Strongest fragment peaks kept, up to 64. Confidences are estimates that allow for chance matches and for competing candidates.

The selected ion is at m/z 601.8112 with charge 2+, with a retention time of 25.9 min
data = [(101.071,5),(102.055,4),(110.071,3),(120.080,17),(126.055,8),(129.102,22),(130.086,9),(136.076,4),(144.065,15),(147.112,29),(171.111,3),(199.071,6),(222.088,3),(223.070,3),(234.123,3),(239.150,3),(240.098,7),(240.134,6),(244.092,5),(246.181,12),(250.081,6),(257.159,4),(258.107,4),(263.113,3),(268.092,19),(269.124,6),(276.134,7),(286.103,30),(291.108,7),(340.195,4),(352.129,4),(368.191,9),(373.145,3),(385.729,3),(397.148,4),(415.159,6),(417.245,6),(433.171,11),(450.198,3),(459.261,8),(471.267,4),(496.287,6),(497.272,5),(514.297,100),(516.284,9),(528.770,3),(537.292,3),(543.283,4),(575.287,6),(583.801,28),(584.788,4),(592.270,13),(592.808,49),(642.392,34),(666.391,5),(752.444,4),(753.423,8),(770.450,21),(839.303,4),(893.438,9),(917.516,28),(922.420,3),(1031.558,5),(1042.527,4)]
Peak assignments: 514.297 y5, 592.808 parent-H2O 2+, 642.392 y6, 286.103 b2, 147.112 y1, 917.516 y8, 129.102 y1-H2O, 770.450 y7, 268.092 b2-H2O, 120.080 F immonium, 144.065 a1, 246.181 y2, 433.171 b3, 516.284 y9 2+, 130.086 y1-NH3, 368.191 int PGNV, 753.423 y7-NH3, 459.261 y8 2+, 276.134 int FQ, 417.245 y4, 415.159 b3-H2O, 269.124 int PGN, 101.071 Q immonium, 1031.558 y9, 497.272 y5-NH3, 102.055 E immonium, 258.107 a2, 257.159 int QK, 385.729 y7 2+
Match: [Acetyl]-ENFQKPGNVK (prob. 0.99)
Chemical formula: C53H83N15O17 | Calculated mass: 1201.6091 Da | Explained intensity: 72% | Order not shown by the fragments: G7-N8

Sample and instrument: Source species: Homo sapiens. Protein digestion was performed with trypsin. Dissociation method: HCD.